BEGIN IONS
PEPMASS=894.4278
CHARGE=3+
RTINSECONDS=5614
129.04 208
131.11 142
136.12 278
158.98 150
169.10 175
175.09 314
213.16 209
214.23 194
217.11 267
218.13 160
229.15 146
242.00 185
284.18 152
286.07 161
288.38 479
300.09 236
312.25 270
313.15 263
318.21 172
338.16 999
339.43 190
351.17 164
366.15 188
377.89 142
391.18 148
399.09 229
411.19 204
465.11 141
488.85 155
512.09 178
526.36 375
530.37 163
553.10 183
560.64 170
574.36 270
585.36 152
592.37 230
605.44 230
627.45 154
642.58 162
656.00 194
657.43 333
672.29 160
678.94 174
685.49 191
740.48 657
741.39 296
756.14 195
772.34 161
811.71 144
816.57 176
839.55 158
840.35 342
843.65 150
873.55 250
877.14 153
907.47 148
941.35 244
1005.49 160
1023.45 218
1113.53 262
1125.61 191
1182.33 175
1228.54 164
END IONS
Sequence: LQAGDTAPAFSLPDADGNTVSLSDYR (probable)
Matched intensity: 21% | Backbone bonds with an ion: 5 of 25 | Residues whose order the peaks leave open: L1-A7, P8-T19, S21-D24
Assigned peaks:
136.12  Imm-Y
175.09  y1
338.16  y2
657.43  b7
740.48  y6
741.39  y6 13C
839.55  y7

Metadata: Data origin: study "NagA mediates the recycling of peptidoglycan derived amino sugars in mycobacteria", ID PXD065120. Taxon: Mycolicibacterium smegmatis. Conditions of this sample: material: whole cells; medium: Middlebrook 7H9; time: mid-exponential phase (OD600 0.8); genotype: nagA deletion mutant. Peptides were generated by digestion with trypsin. Data acquired on Orbitrap Fusion. Expect fragment mass errors of up to 0.5 m/z.